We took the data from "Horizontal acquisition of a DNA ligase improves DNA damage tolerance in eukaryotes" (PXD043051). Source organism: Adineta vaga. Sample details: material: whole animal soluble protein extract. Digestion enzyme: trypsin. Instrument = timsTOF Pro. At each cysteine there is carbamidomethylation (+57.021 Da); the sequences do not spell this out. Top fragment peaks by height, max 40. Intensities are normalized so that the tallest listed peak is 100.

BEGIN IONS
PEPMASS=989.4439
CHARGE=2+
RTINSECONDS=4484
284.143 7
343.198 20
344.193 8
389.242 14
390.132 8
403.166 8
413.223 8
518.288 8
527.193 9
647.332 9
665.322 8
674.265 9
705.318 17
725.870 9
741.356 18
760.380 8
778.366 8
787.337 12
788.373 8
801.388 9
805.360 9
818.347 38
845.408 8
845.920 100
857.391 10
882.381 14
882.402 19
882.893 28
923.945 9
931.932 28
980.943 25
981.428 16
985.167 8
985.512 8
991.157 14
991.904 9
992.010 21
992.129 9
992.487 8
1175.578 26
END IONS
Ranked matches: {"DVKPWDDETNMEELEK": 0.99}
Modified residues: none; Calculated monoisotopic mass: 1976.8673 Da; Precursor error: +3.0 ppm; Bonds covered: 8 of 15; Specificity: one end was not made by the enzyme; Order not fixed by the main ion series: P4-D6, D7-N10, L14-K16
Fragment matches: 389.242 y3, 518.288 y4, 647.332 y5, 778.366 y6, 818.347 y13^2, 882.402 y14^2, 931.932 y15^2, 343.198 b3, 741.356 b6, 980.943 parent-NH3^2, 390.132 int. MEE